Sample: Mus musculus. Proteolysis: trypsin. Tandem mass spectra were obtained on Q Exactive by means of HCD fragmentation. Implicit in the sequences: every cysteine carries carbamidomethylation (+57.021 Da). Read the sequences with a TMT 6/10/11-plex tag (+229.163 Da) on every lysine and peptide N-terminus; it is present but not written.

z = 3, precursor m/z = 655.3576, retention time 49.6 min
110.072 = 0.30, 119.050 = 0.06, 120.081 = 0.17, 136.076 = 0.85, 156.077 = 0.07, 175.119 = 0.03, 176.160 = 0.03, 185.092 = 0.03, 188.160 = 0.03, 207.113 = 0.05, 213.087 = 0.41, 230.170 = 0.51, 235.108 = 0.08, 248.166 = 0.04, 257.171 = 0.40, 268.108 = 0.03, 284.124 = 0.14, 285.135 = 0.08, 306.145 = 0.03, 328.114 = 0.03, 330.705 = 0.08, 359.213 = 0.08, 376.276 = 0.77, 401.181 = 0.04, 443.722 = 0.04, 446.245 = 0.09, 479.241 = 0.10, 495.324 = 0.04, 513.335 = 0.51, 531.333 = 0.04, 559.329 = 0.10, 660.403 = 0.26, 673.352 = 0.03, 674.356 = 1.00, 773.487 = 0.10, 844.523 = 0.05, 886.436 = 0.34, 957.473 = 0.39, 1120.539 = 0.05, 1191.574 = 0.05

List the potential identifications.
ESLDPDAYALFHK (high, 99%)

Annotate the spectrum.
110.07 imm H
120.08 imm F
136.08 imm Y
185.09 int DP-28
207.11 int AY-28
213.09 int DP
230.17 tag ion
235.11 int AY
257.17 y2^2+
284.12 int PDA
285.14 int FH
306.15 int AYA
328.11 int DPD
330.71 y3^2+
359.21 b1
376.28 y1
446.25 b2
495.32 y2-18
513.34 y2
531.33 a3
559.33 b3
660.40 y3
674.36 b4
773.49 y4
844.52 y5
886.44 b6
957.47 b7
1120.54 b8
1191.57 b9

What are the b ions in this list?
b1, b2, b3, b4, b6, b7, b8 and b9.

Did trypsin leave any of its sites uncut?
No site was missed.

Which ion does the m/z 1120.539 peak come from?
At m/z 1120.539 the ion is b8, which denotes the first 8 residues (ESLDPDAY), charge 1+.

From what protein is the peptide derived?
E3 ubiquitin-protein ligase RNF31 (Rnf31, Q924T7), residues 765 to 777 (shared; other genes: 1).